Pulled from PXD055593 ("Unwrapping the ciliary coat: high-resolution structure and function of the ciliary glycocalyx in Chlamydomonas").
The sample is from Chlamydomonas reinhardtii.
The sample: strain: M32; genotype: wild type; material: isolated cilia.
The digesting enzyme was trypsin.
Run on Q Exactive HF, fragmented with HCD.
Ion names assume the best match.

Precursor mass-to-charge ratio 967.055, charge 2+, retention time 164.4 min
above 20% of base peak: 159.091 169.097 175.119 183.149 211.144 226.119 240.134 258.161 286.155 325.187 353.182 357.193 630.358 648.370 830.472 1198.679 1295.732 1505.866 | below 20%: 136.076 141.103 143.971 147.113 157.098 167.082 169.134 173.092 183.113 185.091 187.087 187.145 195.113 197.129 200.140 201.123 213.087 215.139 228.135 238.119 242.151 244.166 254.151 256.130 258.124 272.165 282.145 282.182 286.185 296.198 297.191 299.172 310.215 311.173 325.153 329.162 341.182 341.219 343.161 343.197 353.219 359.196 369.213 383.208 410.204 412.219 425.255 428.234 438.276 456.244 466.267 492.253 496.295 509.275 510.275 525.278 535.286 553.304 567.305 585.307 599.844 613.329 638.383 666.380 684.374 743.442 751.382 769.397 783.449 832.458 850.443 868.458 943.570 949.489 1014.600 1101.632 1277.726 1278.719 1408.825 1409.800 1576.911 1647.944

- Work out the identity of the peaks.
    141.10 int AP-CO
  157.10 int PS-CO
  159.09 imm. W
  167.08 int PS-H2O
  169.10 int AP
  175.12 y1
  183.11 int IS-H2O
  183.15 int PL-CO
  185.09 int PS
  195.11 int PP
  201.12 int IS
  211.14 int PL
  238.12 int PSA-H2O
  240.13 int AAP
  256.13 int PSA
  258.12 int WA
  258.16 a2
  282.15 int PPS
  282.18 int APL
  286.16 b2
  329.16 int WAA
  343.16 int PSSA
  353.18 int PPSA
  353.22 int AAPL
  357.19 b3
  369.21 int PSAI
  428.23 b4
  456.24 int PSAIS
  466.27 int PPSAI
  525.28 b5
  599.84 y12^2
  613.33 y6-NH3
  630.36 y6
  648.37 y13^2
  743.44 y7
  830.47 y8
  1014.60 y10
  1101.63 y11
  1198.68 y12
  1277.73 y13-H2O
  1278.72 y13-NH3
  1295.73 y13
  1408.83 y14
  1505.87 y15
  1576.91 y16
  1647.94 y17

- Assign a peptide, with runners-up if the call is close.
  VWAAPLPPSAISLPSSALR
Estimated probability: 0.99
Alternative assignments: nothing close

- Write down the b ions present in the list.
  b2, b3, b4 and b5.

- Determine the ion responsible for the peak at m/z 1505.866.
  For m/z 1505.866, the assignment is y15: the last 15 residues (PLPPSAISLPSSALR), charge 1+.